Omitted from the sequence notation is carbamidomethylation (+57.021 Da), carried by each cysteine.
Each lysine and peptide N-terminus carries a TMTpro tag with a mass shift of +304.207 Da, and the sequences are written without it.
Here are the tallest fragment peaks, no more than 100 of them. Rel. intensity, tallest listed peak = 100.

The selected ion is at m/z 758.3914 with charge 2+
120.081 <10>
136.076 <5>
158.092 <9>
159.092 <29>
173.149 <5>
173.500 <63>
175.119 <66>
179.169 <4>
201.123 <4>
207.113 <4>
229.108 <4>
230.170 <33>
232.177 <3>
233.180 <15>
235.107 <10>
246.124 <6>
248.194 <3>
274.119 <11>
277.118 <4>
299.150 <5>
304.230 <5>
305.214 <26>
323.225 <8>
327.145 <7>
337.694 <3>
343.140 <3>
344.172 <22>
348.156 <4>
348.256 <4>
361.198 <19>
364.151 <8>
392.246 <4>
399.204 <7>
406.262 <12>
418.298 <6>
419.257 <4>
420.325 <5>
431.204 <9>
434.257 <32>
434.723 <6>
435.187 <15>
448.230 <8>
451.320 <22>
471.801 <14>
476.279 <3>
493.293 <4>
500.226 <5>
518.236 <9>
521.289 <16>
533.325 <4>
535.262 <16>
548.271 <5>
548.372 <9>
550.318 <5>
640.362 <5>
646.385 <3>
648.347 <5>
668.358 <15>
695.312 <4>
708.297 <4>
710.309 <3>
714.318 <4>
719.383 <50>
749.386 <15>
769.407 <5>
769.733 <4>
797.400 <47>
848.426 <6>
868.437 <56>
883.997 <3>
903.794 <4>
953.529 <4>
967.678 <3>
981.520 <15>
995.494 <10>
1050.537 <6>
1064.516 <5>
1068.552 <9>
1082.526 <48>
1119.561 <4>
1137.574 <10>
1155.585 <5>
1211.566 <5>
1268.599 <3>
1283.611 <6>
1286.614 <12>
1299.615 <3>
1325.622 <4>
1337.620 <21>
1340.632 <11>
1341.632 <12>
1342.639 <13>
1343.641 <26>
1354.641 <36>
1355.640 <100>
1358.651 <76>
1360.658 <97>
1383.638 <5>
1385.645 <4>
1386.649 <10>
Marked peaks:
y1: 175.12
b5: 868.44
y6: 719.38
y9: 1082.53
b4: 797.40
b1: 434.26
imm(W): 159.09
whole tag: 305.21
y2-NH3: 344.17
y2: 361.20
b2: 521.29
y4: 535.26
b3: 668.36
int SFEA: 435.19
precursor-H2O^2: 749.39
b6: 981.52
a1: 406.26
int SW: 274.12
imm(F): 120.08
y8: 995.49
b8-H2O: 1137.57
int SF: 235.11
y4-NH3: 518.24
y3-NH3: 431.20
y1-NH3: 158.09
b7: 1068.55
int SFE: 364.15
y3: 448.23
int SW-CO: 246.12
y7: 848.43
b7-H2O: 1050.54
y5: 648.35
b8: 1155.59
a4: 769.41
y9-H2O: 1064.52
a3: 640.36
int SF-CO: 207.11
int IS: 201.12
int FE: 277.12
a6: 953.53
a2: 493.29
int FEA: 348.16
Match: ESFEAISSWR
Confidence in the match: confident
Mods: only the fixed ones
Chemical formula: C62[13C]7H103N15[15N]2O21
Calculated mass: 1514.7690 Da
Precursor error: -0.5 ppm
Backbone bonds with an ion: 9 of 9
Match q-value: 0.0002
Protein: Ras-related protein Rab-23 (Rab23, D3ZRM5)
Location: 95-104
Observed mass: 1514.768 Da

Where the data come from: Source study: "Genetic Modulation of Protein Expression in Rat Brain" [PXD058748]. The sample originates from Rattus norvegicus. The digest was prepared with trypsin. Peptides were fragmented with HCD and the spectra were recorded on Orbitrap Fusion.